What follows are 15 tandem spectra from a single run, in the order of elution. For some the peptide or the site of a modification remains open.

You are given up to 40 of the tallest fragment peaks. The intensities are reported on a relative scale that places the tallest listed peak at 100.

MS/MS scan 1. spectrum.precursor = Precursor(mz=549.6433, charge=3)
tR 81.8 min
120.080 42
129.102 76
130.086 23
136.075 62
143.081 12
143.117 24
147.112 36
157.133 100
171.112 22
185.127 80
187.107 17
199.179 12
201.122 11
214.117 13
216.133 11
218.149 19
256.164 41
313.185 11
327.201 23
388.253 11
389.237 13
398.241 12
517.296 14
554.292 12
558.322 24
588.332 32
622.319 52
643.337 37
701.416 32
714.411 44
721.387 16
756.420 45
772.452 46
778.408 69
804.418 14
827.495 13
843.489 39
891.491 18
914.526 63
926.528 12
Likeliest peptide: SKLGAN[+0.9840]AILGVSM[+15.9949]AVAK (90%)
Error: +0.5 ppm
Marked peaks: 129.102 -> y1-H2O, 778.408 -> y8, 622.319 -> y6, 756.420 -> b8, 714.411 -> y8-CH4SO, 643.337 -> b7, 147.112 -> y1, 558.322 -> y6-CH4SO, 130.086 -> y1-NH3, 218.149 -> y2, 891.491 -> y9, 721.387 -> y7, 827.495 -> y9-CH4SO, 926.528 -> b10, 554.292 -> b6-H2O, 388.253 -> y4, 201.122 -> y2-NH3, 216.133 -> b2

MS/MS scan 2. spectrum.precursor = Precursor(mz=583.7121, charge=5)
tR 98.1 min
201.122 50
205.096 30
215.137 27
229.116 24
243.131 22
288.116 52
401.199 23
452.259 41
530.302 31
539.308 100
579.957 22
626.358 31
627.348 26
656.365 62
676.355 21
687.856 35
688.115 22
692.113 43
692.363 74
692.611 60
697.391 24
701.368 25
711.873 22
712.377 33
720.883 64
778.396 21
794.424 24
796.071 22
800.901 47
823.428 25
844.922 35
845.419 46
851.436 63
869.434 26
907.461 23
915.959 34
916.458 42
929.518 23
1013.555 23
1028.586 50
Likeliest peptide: FGIVRGIMTTVHSYTGDQRILDAPHK with an M+2 precursor (60%)
Marked peaks: 539.308 -> y9++, 800.901 -> y14++, 452.259 -> y4, 530.302 -> y9-H2O++, 205.096 -> b2, 869.434 -> y15++, 823.428 -> b15-H2O++, 579.957 -> y15+++

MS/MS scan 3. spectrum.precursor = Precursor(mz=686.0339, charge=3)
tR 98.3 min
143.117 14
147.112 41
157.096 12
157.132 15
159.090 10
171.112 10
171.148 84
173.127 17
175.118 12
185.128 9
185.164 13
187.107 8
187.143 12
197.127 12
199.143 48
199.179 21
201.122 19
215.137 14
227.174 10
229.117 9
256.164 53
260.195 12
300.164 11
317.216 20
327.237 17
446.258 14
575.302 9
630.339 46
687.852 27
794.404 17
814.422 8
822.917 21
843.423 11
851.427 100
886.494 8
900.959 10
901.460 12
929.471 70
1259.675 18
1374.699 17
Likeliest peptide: VVGVGGGGVN[+0.9840]AVNRMIEEGLK (98%)
Error: +0.8 ppm
Marked peaks: 851.427 -> y17++, 171.148 -> a2, 929.471 -> y19++, 256.164 -> b3, 199.143 -> b2, 630.339 -> y11++, 147.112 -> y1, 687.852 -> y12++, 822.917 -> y16++, 317.216 -> y3, 1259.675 -> y11, 1374.699 -> y12, 794.404 -> y15++, 143.117 -> internal AV-CO, 446.258 -> y4, 157.096 -> internal VG, 901.460 -> y18++ isotope, 260.195 -> y2, 171.112 -> internal AV, 900.959 -> y18++, 575.302 -> y5

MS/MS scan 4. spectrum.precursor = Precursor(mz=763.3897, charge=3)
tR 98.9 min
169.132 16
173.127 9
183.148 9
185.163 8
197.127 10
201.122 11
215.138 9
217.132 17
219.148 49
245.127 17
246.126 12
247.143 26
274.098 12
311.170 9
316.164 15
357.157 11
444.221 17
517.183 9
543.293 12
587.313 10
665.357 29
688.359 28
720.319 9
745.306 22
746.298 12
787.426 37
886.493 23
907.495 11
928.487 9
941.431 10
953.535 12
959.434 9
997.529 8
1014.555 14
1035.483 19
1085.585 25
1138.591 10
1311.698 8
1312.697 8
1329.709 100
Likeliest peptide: VFTGN[+0.9840]ENPVPFAQVVTTTTHK (50%); VFTGNEN[+0.9840]PVPFAQVVTTTTHK (35%)
Marked peaks (top candidate): 1329.709 -> y12, 219.148 -> a2, 787.426 -> y7, 665.357 -> y12++, 688.359 -> y6, 247.143 -> b2, 1085.585 -> y10, 886.493 -> y8, 745.306 -> b7-H2O, 444.221 -> internal PFAQ, 217.132 -> internal PF-CO, 245.127 -> internal PF, 169.132 -> internal PV-CO, 316.164 -> internal PFA, 1014.555 -> y9, 543.293 -> y10++, 746.298 -> b7-NH3, 201.122 -> internal VT, 941.431 -> b9-H2O, 197.127 -> internal PV, 587.313 -> y5, 959.434 -> b9, 311.170 -> internal NPV, 173.127 -> internal VT-CO, 1312.697 -> y12-H2O isotope, 1311.698 -> y12-H2O, 997.529 -> y9-NH3

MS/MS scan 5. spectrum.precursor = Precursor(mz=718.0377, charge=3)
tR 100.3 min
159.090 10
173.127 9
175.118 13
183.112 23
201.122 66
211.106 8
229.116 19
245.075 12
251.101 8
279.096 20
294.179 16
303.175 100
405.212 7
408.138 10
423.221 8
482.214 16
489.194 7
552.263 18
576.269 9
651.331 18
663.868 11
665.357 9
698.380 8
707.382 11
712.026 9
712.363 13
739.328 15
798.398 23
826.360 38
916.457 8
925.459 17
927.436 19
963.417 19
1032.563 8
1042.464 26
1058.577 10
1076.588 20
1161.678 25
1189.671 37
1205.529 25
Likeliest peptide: not identified

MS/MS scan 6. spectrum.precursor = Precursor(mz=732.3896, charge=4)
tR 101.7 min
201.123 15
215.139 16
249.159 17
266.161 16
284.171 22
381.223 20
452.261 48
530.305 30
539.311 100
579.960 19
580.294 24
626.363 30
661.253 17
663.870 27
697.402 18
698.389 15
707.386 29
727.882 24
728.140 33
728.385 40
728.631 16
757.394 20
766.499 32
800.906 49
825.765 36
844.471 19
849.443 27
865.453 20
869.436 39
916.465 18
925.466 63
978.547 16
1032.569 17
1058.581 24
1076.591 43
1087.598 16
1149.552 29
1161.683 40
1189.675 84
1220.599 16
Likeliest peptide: none found

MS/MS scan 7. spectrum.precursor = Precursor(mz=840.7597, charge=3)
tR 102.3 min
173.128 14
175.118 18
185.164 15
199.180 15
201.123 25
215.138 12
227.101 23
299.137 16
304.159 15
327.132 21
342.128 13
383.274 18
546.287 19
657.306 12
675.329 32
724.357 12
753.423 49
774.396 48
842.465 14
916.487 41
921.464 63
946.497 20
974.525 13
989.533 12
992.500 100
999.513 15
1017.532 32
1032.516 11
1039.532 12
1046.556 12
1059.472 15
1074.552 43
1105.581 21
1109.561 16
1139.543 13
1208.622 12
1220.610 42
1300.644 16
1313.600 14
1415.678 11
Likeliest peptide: IIRPSAN[+0.9840]YTGPEDLAFVEIEER (95%)
Error: +1.1 ppm
Marked peaks: 992.500 -> y8, 921.464 -> y7, 753.423 -> b7, 774.396 -> y6, 1074.552 -> b10, 1220.610 -> y10, 916.487 -> b8, 1017.532 -> b9, 675.329 -> y5, 227.101 -> internal PE, 1105.581 -> y9, 546.287 -> y4, 175.118 -> y1, 383.274 -> b3, 1300.644 -> b12, 304.159 -> y2, 199.180 -> a2, 999.513 -> b9-H2O, 342.128 -> internal PED, 989.533 -> a9, 1046.556 -> a10, 1415.678 -> b13

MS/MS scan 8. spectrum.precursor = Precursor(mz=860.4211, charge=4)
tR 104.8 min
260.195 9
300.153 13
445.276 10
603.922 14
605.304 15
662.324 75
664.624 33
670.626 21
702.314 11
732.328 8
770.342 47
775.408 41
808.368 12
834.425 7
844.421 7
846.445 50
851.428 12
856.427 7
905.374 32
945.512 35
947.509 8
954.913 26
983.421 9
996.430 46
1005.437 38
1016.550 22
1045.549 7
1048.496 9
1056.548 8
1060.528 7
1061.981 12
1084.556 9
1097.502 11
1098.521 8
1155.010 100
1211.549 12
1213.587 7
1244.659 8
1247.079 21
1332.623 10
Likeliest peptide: AGYRTMMSHRSGETEDVTIADLAVALGC[+57.0215]GQIK with an M+1 precursor (90%)
Marked peaks: 1155.010 -> b21++, 662.324 -> y6, 846.445 -> y8, 770.342 -> b21+++, 996.430 -> b18-H2O++, 775.408 -> y7, 1005.437 -> b18++, 945.512 -> y9, 905.374 -> b16++, 954.913 -> b17++, 1016.550 -> y10, 1247.079 -> b23++, 670.626 -> b18+++, 605.304 -> y5, 603.922 -> b16+++, 300.153 -> internal IAD, 1211.549 -> b22++, 1061.981 -> b19++, 1097.502 -> b20++, 445.276 -> y4, 260.195 -> y2, 1244.659 -> y12

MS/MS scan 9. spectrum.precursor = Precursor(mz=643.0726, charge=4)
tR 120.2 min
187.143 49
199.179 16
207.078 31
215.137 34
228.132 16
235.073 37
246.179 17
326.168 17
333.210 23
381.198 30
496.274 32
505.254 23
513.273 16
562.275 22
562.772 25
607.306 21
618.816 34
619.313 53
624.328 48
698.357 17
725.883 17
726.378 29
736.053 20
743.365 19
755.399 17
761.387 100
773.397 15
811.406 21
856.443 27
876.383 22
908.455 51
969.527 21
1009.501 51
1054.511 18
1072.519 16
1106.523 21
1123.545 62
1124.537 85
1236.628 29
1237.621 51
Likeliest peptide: M[+15.9949]SQ[+0.9840]LERNIETIINTFHQYSVK with an M+1 precursor (45%); M[+15.9949]SQLERN[+0.9840]IETIIN[+0.9840]TFHQYSVK (15%); M[+15.9949]SQ[+0.9840]LERNIETIIN[+0.9840]TFHQYSVK (15%); M[+15.9949]SQLERNIETIIN[+0.9840]TFHQYSVK with an M+1 precursor (5%)
Marked peaks (top candidate): 761.387 -> y6, 1123.545 -> y9, 619.313 -> y10++ isotope, 908.455 -> y7, 1009.501 -> y8, 187.143 -> internal TI-CO, 624.328 -> y5, 235.073 -> b2, 618.816 -> y10++, 215.137 -> internal TI, 496.274 -> y4, 207.078 -> a2, 381.198 -> y6++, 726.378 -> y12++ isotope, 1236.628 -> y10, 562.772 -> y9++ isotope, 505.254 -> y8++, 333.210 -> y3, 876.383 -> b7, 562.275 -> y9++, 607.306 -> y5-NH3, 1106.523 -> y9-NH3, 1054.511 -> b9-CH4SO, 246.179 -> y2, 725.883 -> y12++, 228.132 -> internal NI, 513.273 -> internal LERN

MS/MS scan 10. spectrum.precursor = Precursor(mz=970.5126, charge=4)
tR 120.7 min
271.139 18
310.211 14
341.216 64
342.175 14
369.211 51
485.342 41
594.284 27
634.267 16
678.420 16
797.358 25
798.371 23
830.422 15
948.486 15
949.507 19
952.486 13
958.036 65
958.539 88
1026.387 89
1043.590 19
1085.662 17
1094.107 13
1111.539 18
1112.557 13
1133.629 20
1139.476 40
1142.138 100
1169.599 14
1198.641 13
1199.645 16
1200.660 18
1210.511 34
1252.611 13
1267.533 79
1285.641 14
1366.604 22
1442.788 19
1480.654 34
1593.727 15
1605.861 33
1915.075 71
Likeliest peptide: HLDDISDDDIAGVNIPTGIPLVYELDEETLKPLKK with an M+3 precursor (90%)
Marked peaks: 1142.138 -> y20++, 1026.387 -> b9, 958.539 -> y16++ isotope, 1267.533 -> b12, 1915.075 -> y16, 958.036 -> y16++, 341.216 -> internal IAGV, 369.211 -> internal IPTG, 485.342 -> y4, 1139.476 -> b10, 1480.654 -> b14, 1210.511 -> b11, 1605.861 -> y13, 594.284 -> b5, 797.358 -> b15++, 1366.604 -> b13, 1133.629 -> y20-NH3++, 1442.788 -> y12, 271.139 -> internal GVN, 1200.660 -> y10, 1085.662 -> y9, 634.267 -> b12++, 1593.727 -> b15, 310.211 -> internal PLV, 342.175 -> internal AGVN

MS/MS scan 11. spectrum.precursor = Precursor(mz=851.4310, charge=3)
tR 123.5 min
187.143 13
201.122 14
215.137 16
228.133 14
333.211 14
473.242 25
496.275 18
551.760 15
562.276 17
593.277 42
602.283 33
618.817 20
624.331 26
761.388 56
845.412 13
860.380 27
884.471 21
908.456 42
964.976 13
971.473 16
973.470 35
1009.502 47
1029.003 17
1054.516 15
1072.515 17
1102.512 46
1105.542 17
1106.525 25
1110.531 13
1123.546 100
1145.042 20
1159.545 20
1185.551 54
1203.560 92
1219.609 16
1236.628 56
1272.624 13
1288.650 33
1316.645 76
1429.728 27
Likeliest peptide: MSQLERN[+0.9840]IETIINTFHQYSVK (75%); MSQ[+0.9840]LERNIETIINTFHQYSVK (20%)
Marked peaks (top candidate): 1123.546 -> y9, 1203.560 -> b10, 1316.645 -> b11, 761.388 -> y6, 1236.628 -> y10, 1185.551 -> b10-H2O, 1009.502 -> y8, 1102.512 -> b9, 908.456 -> y7, 593.277 -> b10-H2O++, 973.470 -> b8, 1288.650 -> a11, 602.283 -> b10++, 860.380 -> b7, 1429.728 -> b12, 624.331 -> y5, 1106.525 -> y9-NH3, 618.817 -> y10++, 1145.042 -> b19-H2O++, 496.275 -> y4, 562.276 -> y9++, 1029.003 -> b17++, 1105.542 -> y9-H2O, 215.137 -> internal TI, 1219.609 -> y10-NH3, 551.760 -> b9++, 228.133 -> internal IN, 333.211 -> y3, 187.143 -> internal TI-CO, 1110.531 -> b18++, 964.976 -> b16++

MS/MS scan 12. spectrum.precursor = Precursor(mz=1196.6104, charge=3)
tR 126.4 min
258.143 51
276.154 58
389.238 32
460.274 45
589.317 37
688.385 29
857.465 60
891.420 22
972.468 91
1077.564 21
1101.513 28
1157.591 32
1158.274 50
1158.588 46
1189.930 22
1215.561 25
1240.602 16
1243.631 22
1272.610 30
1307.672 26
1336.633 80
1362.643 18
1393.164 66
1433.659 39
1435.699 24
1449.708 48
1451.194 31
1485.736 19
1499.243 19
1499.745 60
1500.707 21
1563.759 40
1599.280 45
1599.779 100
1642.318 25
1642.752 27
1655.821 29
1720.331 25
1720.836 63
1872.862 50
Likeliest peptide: DRGLSTGLGDEGGFAPNLDSNREALELIVEAIEK with an M+2 precursor (90%)
Marked peaks: 1599.779 -> b31++ isotope, 972.468 -> b10, 1336.633 -> b26++, 1393.164 -> b27++, 1720.836 -> b33++ isotope, 1499.745 -> b29++ isotope, 857.465 -> y15++, 276.154 -> y2, 258.143 -> y2-H2O, 1872.862 -> b19, 1449.708 -> b28++, 1599.280 -> b31++, 460.274 -> y4, 1563.759 -> b30++, 1433.659 -> b15, 589.317 -> y5, 1157.591 -> y33+++, 389.238 -> y3, 1655.821 -> b32++, 688.385 -> y6, 1101.513 -> b11, 1307.672 -> y24++, 1720.331 -> b33++, 1215.561 -> b13, 1189.930 -> p-H2O+++, 1499.243 -> b29++

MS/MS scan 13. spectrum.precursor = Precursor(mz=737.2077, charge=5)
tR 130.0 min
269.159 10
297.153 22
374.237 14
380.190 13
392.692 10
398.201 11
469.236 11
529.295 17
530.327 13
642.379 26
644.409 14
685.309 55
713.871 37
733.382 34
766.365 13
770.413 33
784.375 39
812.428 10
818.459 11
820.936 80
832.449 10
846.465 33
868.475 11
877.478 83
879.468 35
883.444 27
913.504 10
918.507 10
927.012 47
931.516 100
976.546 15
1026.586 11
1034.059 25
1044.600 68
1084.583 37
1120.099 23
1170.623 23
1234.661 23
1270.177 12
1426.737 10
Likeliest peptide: VVGFKLTGEIPAGATATDVVLTITEMLREHGVVQK with an M+2 precursor (99%)
Marked peaks: 931.516 -> b9, 877.478 -> y15++, 820.936 -> y14++, 1044.600 -> b10, 927.012 -> y16++, 713.871 -> y12++, 1084.583 -> y19++, 879.468 -> y25+++, 770.413 -> y13++, 1034.059 -> y18++, 1170.623 -> y21++, 1234.661 -> y23++, 1120.099 -> y20++, 297.153 -> internal PAGA, 976.546 -> y17++, 374.237 -> y3, 644.409 -> b6, 530.327 -> y5, 1270.177 -> y24++, 1026.586 -> b10-H2O, 469.236 -> internal PAGATA, 868.475 -> y15-H2O++, 398.201 -> internal PAGAT, 1426.737 -> y12, 812.428 -> y14-NH3++, 913.504 -> b9-H2O, 918.507 -> y16-NH3++

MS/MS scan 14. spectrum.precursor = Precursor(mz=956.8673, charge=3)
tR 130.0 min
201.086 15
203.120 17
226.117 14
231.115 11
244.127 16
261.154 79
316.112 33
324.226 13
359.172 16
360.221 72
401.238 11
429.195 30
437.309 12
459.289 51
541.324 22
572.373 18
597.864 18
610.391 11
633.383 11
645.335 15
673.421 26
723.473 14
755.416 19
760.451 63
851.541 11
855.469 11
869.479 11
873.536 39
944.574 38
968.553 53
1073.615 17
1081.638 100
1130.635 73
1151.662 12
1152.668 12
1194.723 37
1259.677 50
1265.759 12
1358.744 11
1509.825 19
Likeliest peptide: VMQTGKPLLIIAEDVEGEALSTLVVNK with an M+1 precursor (99%)
Marked peaks: 1081.638 -> b10, 261.154 -> y2, 1130.635 -> y11, 360.221 -> y3, 760.451 -> y7, 968.553 -> b9, 459.289 -> y4, 1259.677 -> y12, 873.536 -> y8, 944.574 -> y9, 1194.723 -> b11, 316.112 -> internal AED, 429.195 -> internal IAED, 673.421 -> y6, 541.324 -> b10++, 1509.825 -> b14, 755.416 -> b14++, 572.373 -> y5, 597.864 -> b11++, 203.120 -> a2, 1073.615 -> y10, 359.172 -> b3, 244.127 -> y2-NH3, 645.335 -> b6, 201.086 -> internal AE, 324.226 -> internal PLL, 1265.759 -> b12, 437.309 -> internal PLLI, 869.479 -> b16++, 855.469 -> b8, 401.238 -> internal STLV, 1358.744 -> y13, 231.115 -> b2, 633.383 -> b12++

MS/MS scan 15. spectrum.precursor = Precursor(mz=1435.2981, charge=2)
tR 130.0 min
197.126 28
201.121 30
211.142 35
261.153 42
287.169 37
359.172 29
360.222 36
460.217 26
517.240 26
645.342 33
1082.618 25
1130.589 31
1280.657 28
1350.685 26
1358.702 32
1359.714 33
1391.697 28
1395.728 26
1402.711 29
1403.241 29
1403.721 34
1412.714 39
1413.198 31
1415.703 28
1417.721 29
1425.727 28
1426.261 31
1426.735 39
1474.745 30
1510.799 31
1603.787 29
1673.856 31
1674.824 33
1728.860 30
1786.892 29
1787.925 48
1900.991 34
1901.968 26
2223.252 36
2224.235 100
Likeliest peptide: VMQTGKPLLIIAEDVEGEALSTLVVNK with an M+2 precursor (75%); VMQTGKPLLIIAEDVEGEALSTLVVN[+0.9840]K with an M+1 precursor (15%)
Marked peaks (top candidate): 261.153 -> y2, 2223.252 -> y21, 360.222 -> y3, 645.342 -> b6, 1673.856 -> y16, 359.172 -> b3, 460.217 -> b4, 517.240 -> b5

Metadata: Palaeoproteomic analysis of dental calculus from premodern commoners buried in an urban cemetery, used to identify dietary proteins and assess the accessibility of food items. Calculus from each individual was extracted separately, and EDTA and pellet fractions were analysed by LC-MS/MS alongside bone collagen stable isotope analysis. Conditions of this sample: organism: Homo sapiens; material: dental calculus (archaeological). The digest was prepared with trypsin. Acquisition details: instrument Q Exactive Plus, fragmentation HCD.